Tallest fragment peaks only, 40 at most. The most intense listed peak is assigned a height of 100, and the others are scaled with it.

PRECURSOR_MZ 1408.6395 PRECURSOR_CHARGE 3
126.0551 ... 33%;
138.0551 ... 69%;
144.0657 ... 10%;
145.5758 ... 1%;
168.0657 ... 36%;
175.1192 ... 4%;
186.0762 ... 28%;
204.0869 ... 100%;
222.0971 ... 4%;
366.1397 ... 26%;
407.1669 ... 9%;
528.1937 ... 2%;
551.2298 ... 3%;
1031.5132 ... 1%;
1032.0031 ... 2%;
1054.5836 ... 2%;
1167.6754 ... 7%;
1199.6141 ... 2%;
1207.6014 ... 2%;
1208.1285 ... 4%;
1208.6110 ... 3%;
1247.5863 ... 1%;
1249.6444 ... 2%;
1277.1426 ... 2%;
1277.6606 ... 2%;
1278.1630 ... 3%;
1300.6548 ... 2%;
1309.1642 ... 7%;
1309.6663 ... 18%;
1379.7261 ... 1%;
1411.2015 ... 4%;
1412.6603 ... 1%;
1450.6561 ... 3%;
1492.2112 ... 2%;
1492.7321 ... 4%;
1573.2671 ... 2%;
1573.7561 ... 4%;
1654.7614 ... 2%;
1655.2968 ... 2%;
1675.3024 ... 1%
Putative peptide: KIESINQQLLPLGNISDNM[+15.9949]DR with an N-glycan of about 1810 Da, composition not settled
Assignment confidence: strong
Measured neutral mass: 4222.897 Da
Assignments:
126.0551 ... 33% = ?;
138.0551 ... 69% = HexNAc fragment oxonium;
144.0657 ... 10% = HexNAc fragment oxonium;
145.5758 ... 1% = y2^2+;
168.0657 ... 36% = HexNAc-2H2O oxonium;
175.1192 ... 4% = y1;
186.0762 ... 28% = HexNAc-H2O oxonium;
204.0869 ... 100% = HexNAc oxonium;
222.0971 ... 4% = ?;
366.1397 ... 26% = HexHexNAc oxonium;
407.1669 ... 9% = ?;
528.1937 ... 2% = Hex2HexNAc oxonium;
551.2298 ... 3% = y4;
1031.5132 ... 1% = ?;
1032.0031 ... 2% = ?;
1054.5836 ... 2% = b9;
1167.6754 ... 7% = b10;
1199.6141 ... 2% = ?;
1207.6014 ... 2% = Y0^2+;
1208.1285 ... 4% = ?;
1208.6110 ... 3% = ?;
1247.5863 ... 1% = y11;
1249.6444 ... 2% = ?;
1277.1426 ... 2% = ?;
1277.6606 ... 2% = ?;
1278.1630 ... 3% = ?;
1300.6548 ... 2% = ?;
1309.1642 ... 7% = Y1^2+;
1309.6663 ... 18% = Y1^2+ M+1;
1379.7261 ... 1% = ?;
1411.2015 ... 4% = ?;
1412.6603 ... 1% = ?;
1450.6561 ... 3% = ?;
1492.2112 ... 2% = ?;
1492.7321 ... 4% = ?;
1573.2671 ... 2% = ?;
1573.7561 ... 4% = ?;
1654.7614 ... 2% = ?;
1655.2968 ... 2% = ?;
1675.3024 ... 1% = ?

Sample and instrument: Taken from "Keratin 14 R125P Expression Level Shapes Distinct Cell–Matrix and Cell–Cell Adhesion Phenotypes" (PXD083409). The biological material was derived from Homo sapiens. Proteolytic enzyme: trypsin. Acquired on Q Exactive HF.